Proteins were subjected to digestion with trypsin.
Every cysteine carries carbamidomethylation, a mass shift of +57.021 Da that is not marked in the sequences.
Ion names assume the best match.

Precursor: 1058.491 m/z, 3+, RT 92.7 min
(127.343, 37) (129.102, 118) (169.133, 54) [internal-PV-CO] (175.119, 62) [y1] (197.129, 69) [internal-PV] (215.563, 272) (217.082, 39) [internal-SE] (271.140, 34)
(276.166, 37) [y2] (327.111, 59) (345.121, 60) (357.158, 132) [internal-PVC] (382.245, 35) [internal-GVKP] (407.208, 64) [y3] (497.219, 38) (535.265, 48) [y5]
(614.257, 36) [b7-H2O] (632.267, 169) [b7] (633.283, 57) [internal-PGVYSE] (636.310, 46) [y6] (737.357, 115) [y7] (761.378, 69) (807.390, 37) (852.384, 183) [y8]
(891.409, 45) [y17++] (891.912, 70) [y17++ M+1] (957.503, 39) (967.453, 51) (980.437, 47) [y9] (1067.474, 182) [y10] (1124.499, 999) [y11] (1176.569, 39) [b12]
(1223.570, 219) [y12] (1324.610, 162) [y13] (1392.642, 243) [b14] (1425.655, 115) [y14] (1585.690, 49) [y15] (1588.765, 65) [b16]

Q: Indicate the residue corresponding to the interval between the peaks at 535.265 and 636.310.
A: The gap comes to 101.045. The residue that fits is threonine (T), residue mass 101.048.

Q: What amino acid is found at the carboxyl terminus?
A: It is arginine (R).

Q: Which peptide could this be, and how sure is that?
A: ASGMEGVKPGVYSEPVCTTVGSQDTTGAMTR
Probability correct: 99%

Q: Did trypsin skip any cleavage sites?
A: It has none.

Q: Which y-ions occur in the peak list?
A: y1, y2, y3, y5, y6, y7, y8, y9, y10, y11, y12, y13, y14, y15 and y17.